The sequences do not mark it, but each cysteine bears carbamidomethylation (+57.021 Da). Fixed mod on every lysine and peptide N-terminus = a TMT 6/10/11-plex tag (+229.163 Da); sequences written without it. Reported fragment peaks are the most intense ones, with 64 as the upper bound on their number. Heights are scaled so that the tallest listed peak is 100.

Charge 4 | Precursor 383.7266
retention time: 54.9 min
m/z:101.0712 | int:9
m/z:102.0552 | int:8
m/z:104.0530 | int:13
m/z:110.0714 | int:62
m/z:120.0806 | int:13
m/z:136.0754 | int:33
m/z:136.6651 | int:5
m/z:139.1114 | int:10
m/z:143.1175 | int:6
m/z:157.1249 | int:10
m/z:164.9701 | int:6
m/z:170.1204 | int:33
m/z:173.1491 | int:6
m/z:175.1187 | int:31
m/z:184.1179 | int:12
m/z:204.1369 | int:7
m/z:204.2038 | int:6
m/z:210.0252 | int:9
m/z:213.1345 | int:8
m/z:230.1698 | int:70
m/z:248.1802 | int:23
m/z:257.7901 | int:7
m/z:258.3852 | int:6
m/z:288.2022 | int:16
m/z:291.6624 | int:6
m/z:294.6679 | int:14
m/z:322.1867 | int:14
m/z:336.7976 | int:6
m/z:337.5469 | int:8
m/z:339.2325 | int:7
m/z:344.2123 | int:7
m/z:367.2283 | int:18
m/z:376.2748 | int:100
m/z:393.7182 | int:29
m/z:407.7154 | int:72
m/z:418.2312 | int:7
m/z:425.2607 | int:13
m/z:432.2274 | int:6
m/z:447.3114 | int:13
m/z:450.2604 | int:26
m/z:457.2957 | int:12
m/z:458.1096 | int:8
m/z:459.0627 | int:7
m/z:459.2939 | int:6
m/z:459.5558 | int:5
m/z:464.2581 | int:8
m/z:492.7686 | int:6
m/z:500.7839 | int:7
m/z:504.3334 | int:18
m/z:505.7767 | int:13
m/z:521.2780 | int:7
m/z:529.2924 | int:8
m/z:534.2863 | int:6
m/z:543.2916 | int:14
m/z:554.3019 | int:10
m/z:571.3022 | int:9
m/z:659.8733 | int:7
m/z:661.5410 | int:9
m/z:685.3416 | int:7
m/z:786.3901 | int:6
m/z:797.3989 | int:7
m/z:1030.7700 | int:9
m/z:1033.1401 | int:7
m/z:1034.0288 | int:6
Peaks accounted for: 376.27 [y1 +K] | 447.31 [y2 +A] | 504.33 [y3 +G] | 432.23 [b2 +SD] | 294.67 [b3++ +R] | 407.72 [b5++ +PE] | 464.26 [b6++ +L] | 543.29 [b8++ +TG] | 571.30 [b3-NH3] | 797.40 [b5-NH3] | 505.78 [b7-H2O++] | 534.29 [b8-H2O++] | 102.06 [imm. E] | 230.17 [cleaved tag]
Matches: {"SDRPELTGAK": 0.99}
Formula: C60[13C]8H116N16[15N]2O21
Calculated mass: 1530.8772 Da
Mass error: +0.1 ppm
Backbone bonds with an ion: 7 of 9
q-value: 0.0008
From protein: Electron transfer flavoprotein subunit alpha, mitochondrial (Etfa, Q99LC5)
Taxon: Mus musculus
Observed mass: 1530.877 Da
Further peaks fit a co-eluting peptide: HTNYTMEHIR, charge 4, m/z 383.45; its peaks: 175.12 [y1] | 288.20 [y2] | 425.26 [y3] | 554.30 [y4] | 685.34 [y5] | 786.39 [y6]

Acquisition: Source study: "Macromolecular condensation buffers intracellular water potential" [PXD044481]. Organism: Mus musculus. Recorded for this sample: material: primary lung fibroblasts; tmt channels: control, hypoosmotic, hyperosmotic, low temperature, high temperature (duplicates) mixed in one run. Cleavage enzyme: trypsin. Instrument: Q Exactive; fragmentation: HCD.